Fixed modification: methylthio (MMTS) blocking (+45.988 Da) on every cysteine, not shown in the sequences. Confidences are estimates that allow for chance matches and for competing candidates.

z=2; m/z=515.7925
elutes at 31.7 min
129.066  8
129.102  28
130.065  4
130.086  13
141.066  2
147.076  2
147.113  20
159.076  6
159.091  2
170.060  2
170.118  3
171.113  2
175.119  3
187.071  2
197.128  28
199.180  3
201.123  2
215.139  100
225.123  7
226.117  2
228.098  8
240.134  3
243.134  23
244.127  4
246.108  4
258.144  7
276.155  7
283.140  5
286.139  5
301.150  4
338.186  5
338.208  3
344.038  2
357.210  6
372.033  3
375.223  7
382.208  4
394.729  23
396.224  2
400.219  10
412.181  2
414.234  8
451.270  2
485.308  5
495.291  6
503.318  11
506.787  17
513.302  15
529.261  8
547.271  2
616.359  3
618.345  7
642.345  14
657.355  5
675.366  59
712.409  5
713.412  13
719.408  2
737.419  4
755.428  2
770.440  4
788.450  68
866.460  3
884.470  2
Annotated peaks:
y1-H2O 129.102
y1-NH3 130.086
y1 147.113
internal-LG 171.113
a2 215.139
b2-H2O 225.123
b2 243.134
internal-DK 244.127
y2-H2O 258.144
y2 276.155
internal-LGD 286.139
internal-GDK 301.150
y6^2 338.186
b3-H2O 338.208
y3-H2O 357.210
y3 375.223
y7^2 394.729
internal-GDKV 400.219
internal-LGDK 414.234
y8^2 451.270
y4-H2O 485.308
y4 503.318
parent-H2O^2 506.787
y5 618.345
y6-H2O 657.355
y6 675.366
b7-H2O 737.419
b7 755.428
y7-H2O 770.440
y7 788.450
b8-H2O 866.460
b8 884.470
Likeliest peptide: EILGDKVEK (almost certain)
Elemental formula: C45H79N11O16
Protein match: Histidine kinase/HSP90-like ATPase domain-containing protein (AXG93_4689s1050, A0A176WK91)
Location: 552-560
Species: Marchantia polymorpha
Neutral mass: 1029.570 Da
Residues whose order the peaks leave open: none

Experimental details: The biological material was derived from Marchantia polymorpha. Proteolytic enzyme: trypsin. Tandem mass spectra were obtained on Orbitrap Exploris 480 by means of HCD fragmentation.